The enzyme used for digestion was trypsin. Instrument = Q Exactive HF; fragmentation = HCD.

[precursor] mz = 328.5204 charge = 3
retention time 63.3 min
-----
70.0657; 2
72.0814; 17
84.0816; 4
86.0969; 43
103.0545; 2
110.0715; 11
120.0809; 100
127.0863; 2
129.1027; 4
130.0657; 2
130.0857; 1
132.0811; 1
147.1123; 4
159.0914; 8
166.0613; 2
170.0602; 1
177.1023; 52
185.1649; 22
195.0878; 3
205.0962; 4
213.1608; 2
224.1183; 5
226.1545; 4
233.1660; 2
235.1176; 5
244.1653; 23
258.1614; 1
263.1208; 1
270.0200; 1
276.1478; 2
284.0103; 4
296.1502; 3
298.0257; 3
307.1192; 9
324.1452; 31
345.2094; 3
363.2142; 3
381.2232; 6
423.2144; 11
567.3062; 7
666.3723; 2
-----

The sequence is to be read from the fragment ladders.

With a charge of 3+, the precursor at m/z 328.5204 amounts to 982.539 Da as a neutral molecule.

y series (read from the C-terminus; start 19.018, water plus a proton):
y1 147.1123: +128.0945 = K
y2 244.1653: +97.0530 = P
y3 381.2232: +137.0579 = H
y4 567.3062: +186.0830 = W
y5 666.3723: +99.0661 = V
Difference between MH+ and the last y ion: 317.17 = an unread stretch

From these steps alone: {317.17}VWHPK.

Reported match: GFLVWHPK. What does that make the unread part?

317.17 Da is GFL, whose residues add up to 317.174.
Its calculated mass is 982.539 Da, and the precursor gives 982.539.

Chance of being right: 0.99
Matched peaks: 70.07 -> imm P | 72.08 -> imm V | 84.08 -> imm K-NH3 | 86.10 -> imm L/I | 110.07 -> imm H | 120.08 -> imm F | 129.10 -> y1-H2O | 130.09 -> y1-NH3 | 147.11 -> y1 | 159.09 -> imm W | 177.10 -> a2 | 185.16 -> int. LV-CO | 205.10 -> b2 | 213.16 -> int. LV | 226.15 -> y2-H2O | 235.12 -> int. HP | 244.17 -> y2 | 296.15 -> int. WH-CO | 324.15 -> int. WH | 363.21 -> y3-H2O | 381.22 -> y3 | 423.21 -> int. VWH | 567.31 -> y4 | 666.37 -> y5